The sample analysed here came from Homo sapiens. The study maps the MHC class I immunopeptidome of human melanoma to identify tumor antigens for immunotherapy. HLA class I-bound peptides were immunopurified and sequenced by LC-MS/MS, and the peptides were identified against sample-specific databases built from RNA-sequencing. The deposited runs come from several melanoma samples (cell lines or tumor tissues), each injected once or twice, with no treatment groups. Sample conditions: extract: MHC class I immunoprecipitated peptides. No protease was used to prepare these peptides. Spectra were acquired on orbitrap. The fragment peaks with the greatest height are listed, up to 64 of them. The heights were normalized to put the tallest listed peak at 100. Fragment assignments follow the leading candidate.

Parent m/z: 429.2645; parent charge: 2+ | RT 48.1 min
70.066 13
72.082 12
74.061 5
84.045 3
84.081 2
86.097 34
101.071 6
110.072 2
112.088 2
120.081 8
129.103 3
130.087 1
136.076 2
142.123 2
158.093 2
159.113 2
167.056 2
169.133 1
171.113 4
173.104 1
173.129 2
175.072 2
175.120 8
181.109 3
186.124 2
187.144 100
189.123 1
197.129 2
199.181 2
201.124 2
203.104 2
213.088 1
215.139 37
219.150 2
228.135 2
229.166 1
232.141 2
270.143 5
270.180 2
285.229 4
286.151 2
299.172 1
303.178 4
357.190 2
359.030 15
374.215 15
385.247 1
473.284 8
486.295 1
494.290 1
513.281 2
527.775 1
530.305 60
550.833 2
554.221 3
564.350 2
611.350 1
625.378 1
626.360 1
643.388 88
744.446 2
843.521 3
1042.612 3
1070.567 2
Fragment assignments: y1 +R 175.120, y2 +G 232.141, y3 +A 303.178, y4 +A 374.215, y5 +V 473.284, y6 +G 530.305, y7 +I 643.388, b2 +TI 215.139, b4 +IG 385.247, y1-NH3 158.093, y3-NH3 286.151, y4-NH3 357.190, y6-NH3 513.281, y7-NH3 626.360, b2-H2O 197.129, a1 74.061, a2 187.144, internal-IG 171.113, internal-GVA 228.135, internal-IGV 270.180, internal-GVAA 299.172, imm. V 72.082, imm. L/I 86.097, imm. R-NH3 112.088
Putative peptide: TIIGVAAGR
Estimated confidence: 0.99
Competing matches: nothing close
Formula: C37H68N12O11
Theoretical neutral mass: 856.5131 Da
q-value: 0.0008
Taxon: Homo sapiens
Stretches of unproven order: T1-I2